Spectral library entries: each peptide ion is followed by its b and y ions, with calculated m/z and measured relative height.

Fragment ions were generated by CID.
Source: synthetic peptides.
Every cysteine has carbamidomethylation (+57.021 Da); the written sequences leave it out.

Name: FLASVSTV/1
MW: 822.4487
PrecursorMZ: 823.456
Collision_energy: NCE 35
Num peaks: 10
261.160 8 b2+
306.166 5 y3+
332.197 15 b3+
405.234 10 y4+
419.229 16 b4+
492.266 26 y5+
518.297 100 b5+
563.304 41 y6+
605.329 33 b6+
706.377 41 b7+

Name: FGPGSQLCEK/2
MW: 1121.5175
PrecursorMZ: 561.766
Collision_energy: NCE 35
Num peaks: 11
359.171 1 b4+
436.186 4 y3+
459.721 100 y8++
549.270 4 y4+
677.329 3 y5+
687.346 2 b7+
764.361 4 y6+
821.382 4 y7+
918.435 4 y8+
975.456 2 y9+
976.419 3 b9+

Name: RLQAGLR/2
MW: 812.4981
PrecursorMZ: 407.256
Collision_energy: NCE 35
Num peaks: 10
175.119 77 y1+
329.206 46 y6++
345.224 8 y3+
398.251 85 b3+
416.262 15 y4+
469.288 15 b4+
526.310 54 b5+
544.320 46 y5+
639.394 100 b6+
657.404 62 y6+